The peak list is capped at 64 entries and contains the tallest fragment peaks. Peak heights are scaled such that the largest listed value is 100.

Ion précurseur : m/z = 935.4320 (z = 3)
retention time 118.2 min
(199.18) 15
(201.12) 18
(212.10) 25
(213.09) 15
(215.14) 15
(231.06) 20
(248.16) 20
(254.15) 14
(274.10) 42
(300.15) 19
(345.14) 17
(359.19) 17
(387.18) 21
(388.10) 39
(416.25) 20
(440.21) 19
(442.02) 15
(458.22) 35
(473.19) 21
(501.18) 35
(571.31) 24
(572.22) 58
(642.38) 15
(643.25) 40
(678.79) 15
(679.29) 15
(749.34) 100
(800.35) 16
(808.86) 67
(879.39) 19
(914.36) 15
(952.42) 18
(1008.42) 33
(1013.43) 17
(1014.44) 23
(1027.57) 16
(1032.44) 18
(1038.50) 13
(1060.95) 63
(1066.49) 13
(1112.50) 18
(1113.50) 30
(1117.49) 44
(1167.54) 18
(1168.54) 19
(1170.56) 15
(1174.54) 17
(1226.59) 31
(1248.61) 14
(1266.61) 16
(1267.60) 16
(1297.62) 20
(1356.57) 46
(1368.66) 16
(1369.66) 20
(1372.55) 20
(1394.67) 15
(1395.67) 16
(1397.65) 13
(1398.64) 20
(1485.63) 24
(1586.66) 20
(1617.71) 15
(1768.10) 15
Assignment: LASGEILGC[+57.0215]FGLTEPNHGSDPSGMETK
Posterior probability: 90%
Matched intensity: 41% | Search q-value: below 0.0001 | Protein: Glutaryl-CoA dehydrogenase, mitochondrial (GCDH, A0A671XQ71) | Species: Sparus aurata | Order taken from the database: L1-E5, F10-L12, P15-H17, G18-D20, P21-E25, T26-K27
Matched peaks:
248.16 → y(2)
749.34 → y(7)
1008.42 → y(10)
1356.57 → y(13)
678.79 → y(13)++
1485.63 → y(14)
1586.66 → y(15)
952.42 → y(18)++
1032.44 → y(19)++
1060.95 → y(20)++
1117.49 → y(21)++
458.22 → b(5)
571.31 → b(6)
359.19 → y(3)-H2O
254.15 → b(3)-H2O
440.21 → b(5)-H2O
274.10 → internal-SGE
300.15 → internal-GEI
345.14 → internal-ASGE
387.18 → internal-SGEI
679.29 → y(13)++ iso1

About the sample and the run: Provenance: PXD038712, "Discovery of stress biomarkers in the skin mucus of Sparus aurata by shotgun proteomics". The sample was sourced from Sparus aurata. Experimental condition: material: skin mucus; treatment: hypoxia. Proteolysis was carried out with trypsin. Measurements were performed with Q Exactive as the instrument.